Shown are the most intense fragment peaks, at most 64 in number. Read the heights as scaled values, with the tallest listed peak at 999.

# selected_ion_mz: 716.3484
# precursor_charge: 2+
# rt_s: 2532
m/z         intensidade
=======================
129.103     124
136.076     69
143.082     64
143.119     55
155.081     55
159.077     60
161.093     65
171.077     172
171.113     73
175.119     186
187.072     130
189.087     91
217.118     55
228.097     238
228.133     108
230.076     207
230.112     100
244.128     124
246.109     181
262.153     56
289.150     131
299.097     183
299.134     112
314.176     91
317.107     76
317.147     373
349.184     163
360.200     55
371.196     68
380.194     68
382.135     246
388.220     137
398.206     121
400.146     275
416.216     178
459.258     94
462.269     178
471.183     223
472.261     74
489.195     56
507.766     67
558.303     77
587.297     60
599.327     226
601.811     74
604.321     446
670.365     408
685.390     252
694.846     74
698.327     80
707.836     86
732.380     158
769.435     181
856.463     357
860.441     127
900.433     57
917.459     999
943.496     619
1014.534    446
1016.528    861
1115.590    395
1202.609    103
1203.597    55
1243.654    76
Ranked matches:
#1 [Carbamyl]-GESTASSVAHLSSR 85%
Modified residues: carbamylation on the N-terminus
Monoisotopic mass: 1430.6750 Da
Precursor mass error: +5.1 ppm
Share of listed intensity explained: 49%
Observed mass: 1430.682 Da
Identified fragments: internal VA-CO (143.12), internal AS (159.08), internal ST-CO (161.09), internal ST-H2O (171.08), internal VA (171.11), y1 (175.12), internal ST (189.09), internal ASS-H2O (228.10), b2 (230.08), internal ASS (246.11), y2 (262.15), b3-H2O (299.10), b3 (317.11), y3 (349.18), b4-H2O (400.15), y4 (462.27), b5-H2O (471.18), b5 (489.20), y10^2 (507.77), y11^2 (558.30), y5 (599.33), y12^2 (601.81), y6 (670.37), p-NH3^2 (707.84), y7 (769.44), y8 (856.46), y9 (943.50), y10 (1014.53), y11 (1115.59), y12 (1202.61)

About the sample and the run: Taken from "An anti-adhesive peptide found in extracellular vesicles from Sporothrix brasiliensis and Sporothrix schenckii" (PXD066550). organism=Sporothrix sp. Extracellular vesicles were isolated from two sporotrichosis agents, Sporothrix brasiliensis and Sporothrix schenckii, grown on solid medium, and their protein cargo was characterised by label-free proteomics to find shared and species-specific components. Three biological replicates per species were run, mostly in technical duplicate. Peptides were generated by digestion with trypsin. Instrument used: Orbitrap Exploris 480. Fragmentation used: HCD.